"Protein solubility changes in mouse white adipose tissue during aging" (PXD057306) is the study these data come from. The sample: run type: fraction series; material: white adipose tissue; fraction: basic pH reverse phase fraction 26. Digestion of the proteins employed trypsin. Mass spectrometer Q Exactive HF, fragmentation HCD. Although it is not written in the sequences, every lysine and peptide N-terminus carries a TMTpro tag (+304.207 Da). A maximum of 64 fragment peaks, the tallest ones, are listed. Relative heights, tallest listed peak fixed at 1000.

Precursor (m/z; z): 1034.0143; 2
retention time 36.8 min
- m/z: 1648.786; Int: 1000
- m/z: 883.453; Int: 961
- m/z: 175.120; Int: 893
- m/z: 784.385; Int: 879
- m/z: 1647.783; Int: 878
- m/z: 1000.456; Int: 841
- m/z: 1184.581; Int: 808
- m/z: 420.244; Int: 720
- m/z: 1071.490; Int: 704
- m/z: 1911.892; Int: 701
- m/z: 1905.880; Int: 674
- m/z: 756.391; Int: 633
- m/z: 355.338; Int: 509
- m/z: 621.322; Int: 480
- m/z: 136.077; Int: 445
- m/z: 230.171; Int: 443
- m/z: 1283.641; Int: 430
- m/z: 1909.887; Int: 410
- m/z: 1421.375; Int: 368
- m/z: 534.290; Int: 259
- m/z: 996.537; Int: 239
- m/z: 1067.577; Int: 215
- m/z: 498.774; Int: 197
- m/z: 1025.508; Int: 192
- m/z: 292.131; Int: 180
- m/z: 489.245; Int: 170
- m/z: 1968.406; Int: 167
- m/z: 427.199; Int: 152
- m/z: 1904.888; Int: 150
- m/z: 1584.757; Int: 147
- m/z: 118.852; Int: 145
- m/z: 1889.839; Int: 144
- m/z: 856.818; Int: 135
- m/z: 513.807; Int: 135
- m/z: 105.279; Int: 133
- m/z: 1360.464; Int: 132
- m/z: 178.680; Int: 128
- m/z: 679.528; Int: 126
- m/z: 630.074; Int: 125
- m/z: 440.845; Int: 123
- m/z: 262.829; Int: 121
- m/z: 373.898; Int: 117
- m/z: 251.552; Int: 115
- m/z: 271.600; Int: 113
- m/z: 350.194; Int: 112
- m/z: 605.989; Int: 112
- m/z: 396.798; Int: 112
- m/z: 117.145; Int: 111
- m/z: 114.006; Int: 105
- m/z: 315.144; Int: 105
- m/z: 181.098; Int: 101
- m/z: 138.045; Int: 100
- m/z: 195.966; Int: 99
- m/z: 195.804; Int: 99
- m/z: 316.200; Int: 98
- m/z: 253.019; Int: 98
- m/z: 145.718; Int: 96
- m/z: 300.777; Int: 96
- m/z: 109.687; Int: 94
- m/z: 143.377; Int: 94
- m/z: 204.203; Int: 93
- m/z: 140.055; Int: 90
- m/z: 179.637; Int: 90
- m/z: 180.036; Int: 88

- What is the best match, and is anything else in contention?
  DNSYVIAGYYQANER, probability 0.99

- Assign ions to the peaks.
  m/z 136.08: imm Y
m/z 175.12: y1
m/z 292.13: internal-YQ
m/z 420.24: b1
m/z 489.25: y4
m/z 534.29: b2
m/z 621.32: b3
m/z 756.39: a4
m/z 784.39: b4
m/z 883.45: b5
m/z 996.54: b6
m/z 1000.46: y8
m/z 1025.51: p-NH3^2
m/z 1067.58: b7
m/z 1071.49: y9
m/z 1184.58: y10
m/z 1283.64: y11
m/z 1647.78: y14
m/z 1648.79: y14 isotope

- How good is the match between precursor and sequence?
  The expected m/z is 1034.0088, making the error +5.4 ppm.

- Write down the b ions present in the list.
  b1, b2, b3, b4, b5, b6 and b7.

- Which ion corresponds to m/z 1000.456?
  m/z 1000.456 is labelled y8, which refers to the last 8 residues (GYYQANER), charge 1+.

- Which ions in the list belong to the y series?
  y1, y4, y8, y9, y10, y11 and y14.